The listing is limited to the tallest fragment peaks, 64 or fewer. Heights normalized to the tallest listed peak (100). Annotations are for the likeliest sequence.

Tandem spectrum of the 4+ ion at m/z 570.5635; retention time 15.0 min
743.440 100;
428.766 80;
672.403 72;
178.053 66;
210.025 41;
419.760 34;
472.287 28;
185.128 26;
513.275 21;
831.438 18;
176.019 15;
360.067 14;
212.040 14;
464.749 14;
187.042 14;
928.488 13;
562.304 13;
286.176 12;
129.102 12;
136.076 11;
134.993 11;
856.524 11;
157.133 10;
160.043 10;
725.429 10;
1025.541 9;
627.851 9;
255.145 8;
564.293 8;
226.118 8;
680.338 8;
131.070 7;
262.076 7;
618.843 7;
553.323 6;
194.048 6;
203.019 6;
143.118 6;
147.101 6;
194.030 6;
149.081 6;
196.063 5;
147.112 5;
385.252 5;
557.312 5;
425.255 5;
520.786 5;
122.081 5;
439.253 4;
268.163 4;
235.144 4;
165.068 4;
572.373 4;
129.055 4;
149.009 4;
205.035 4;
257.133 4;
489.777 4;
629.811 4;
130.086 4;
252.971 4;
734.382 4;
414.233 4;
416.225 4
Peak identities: none made
Peptide candidates: none found
Precursor neutral mass: 2278.225 Da

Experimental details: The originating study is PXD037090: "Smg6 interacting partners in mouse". Taxon: Mus musculus. The study asks how the NMD endonuclease SMG6 acts in male germ cells and whether it links to the chromatoid body and the piRNA pathway. Testis lysates from adult mice were immunoprecipitated with anti-SMG6, anti-SMG7 or rabbit IgG control, and the bound proteins were identified by mass spectrometry. Conditions of this sample: material: testis lysate; treatment: control immunoprecipitation with rabbit IgG. The protein sample was treated with trypsin for digestion. Spectra from LTQ Orbitrap Elite, fragmentation method HCD.